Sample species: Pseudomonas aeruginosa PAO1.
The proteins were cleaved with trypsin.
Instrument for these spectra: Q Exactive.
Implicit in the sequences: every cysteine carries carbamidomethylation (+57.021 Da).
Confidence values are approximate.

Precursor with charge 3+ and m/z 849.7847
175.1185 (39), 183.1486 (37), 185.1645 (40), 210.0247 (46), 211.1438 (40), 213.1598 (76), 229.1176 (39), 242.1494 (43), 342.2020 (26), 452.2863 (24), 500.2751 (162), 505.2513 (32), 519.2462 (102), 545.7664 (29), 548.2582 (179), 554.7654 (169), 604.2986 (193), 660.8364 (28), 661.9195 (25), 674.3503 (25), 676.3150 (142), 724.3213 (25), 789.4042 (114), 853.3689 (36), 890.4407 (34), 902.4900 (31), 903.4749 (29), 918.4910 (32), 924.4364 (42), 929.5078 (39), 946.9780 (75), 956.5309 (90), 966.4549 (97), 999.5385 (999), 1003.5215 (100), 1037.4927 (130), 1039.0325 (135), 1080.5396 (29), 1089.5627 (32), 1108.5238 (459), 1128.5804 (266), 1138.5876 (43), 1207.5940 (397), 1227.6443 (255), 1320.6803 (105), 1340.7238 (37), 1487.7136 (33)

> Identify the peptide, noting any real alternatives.
TLAEGHDEIAAVIVEPLIQGAGGMR
ID confidence: 0.90
Not ruled out: nothing close

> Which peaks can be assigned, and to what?
- 175.1185: y1
- 183.1486: PL-CO internal
- 185.1645: VI-CO internal
- 211.1438: PL internal
- 213.1598: VI internal
- 229.1176: VE internal
- 242.1494: IQ internal
- 342.2020: IVE internal
- 452.2863: PLIQ internal
- 500.2751: y10^2+
- 519.2462: b10^2+
- 545.7664: b11-H2O^2+
- 548.2582: y6
- 554.7654: b11^2+
- 604.2986: b12^2+
- 660.8364: b13^2+
- 676.3150: y7
- 724.3213: b7
- 789.4042: y8
- 853.3689: b8
- 902.4900: y9
- 966.4549: b9
- 999.5385: y10
- 1037.4927: b10
- 1108.5238: b11
- 1128.5804: y11
- 1207.5940: b12
- 1227.6443: y12
- 1320.6803: b13
- 1340.7238: y13

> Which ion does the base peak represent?
Peak at m/z 999.5385, assigned y10: the last 10 residues (PLIQGAGGMR), charge 1+.

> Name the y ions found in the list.
y1, y6, y7, y8, y9, y10, y11, y12 and y13.

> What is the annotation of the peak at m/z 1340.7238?
For m/z 1340.7238, the assignment is y13: the last 13 residues (IVEPLIQGAGGMR), charge 1+.